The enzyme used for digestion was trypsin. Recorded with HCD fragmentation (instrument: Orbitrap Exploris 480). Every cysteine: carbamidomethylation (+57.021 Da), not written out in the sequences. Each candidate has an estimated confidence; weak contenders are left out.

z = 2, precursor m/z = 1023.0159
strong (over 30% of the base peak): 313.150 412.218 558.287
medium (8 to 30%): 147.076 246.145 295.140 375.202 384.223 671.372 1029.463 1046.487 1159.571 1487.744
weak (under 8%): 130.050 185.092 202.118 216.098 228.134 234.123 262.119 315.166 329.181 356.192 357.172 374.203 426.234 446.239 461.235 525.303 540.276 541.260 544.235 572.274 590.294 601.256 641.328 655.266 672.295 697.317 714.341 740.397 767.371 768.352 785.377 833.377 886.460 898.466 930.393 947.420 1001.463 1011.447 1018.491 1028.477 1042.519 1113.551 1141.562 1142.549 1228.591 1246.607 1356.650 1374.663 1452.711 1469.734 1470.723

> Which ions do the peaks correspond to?
y(1)+ = 147.076 | y(2)+ = 246.145 | y(3)+ = 374.203 | y(4)+ = 461.235 | y(5)+ = 558.287 | y(6)+ = 671.372 | y(8)+ = 886.460 | b(2)+ = 262.119 | b(3)+ = 375.202 | b(4)+ = 446.239 | b(6)+ = 590.294 | b(8)+ = 833.377 | b(9)+ = 947.420 | b(10)+ = 1046.487 | b(11)+ = 1159.571 | b(12)+ = 1246.607 | b(13)+ = 1374.663 | b(14)+ = 1487.744 | y(1)-NH3+ = 130.050 | y(2)-H2O+ = 228.134 | y(3)-H2O+ = 356.192 | y(3)-NH3+ = 357.172 | y(5)-H2O+ = 540.276 | y(5)-NH3+ = 541.260 | b(9)-NH3+ = 930.393 | b(10)-H2O+ = 1028.477 | b(10)-NH3+ = 1029.463 | b(11)-H2O+ = 1141.562 | b(11)-NH3+ = 1142.549 | b(12)-H2O+ = 1228.591 | b(13)-H2O+ = 1356.650 | b(14)-H2O+ = 1469.734 | b(14)-NH3+ = 1470.723 | a(2)+ = 234.123 | a(10)+ = 1018.491 | int PS = 185.092 | int SQ = 216.098 | int PSQ-H2O = 295.140 | int PSQ = 313.150 | int SQV = 315.166 | int ISQ = 329.181 | int PSQV = 412.218 | int SQIP = 426.234

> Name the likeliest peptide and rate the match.
NFLAGSQDNVISQIPSQVQ 99%

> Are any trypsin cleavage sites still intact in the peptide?
There are none.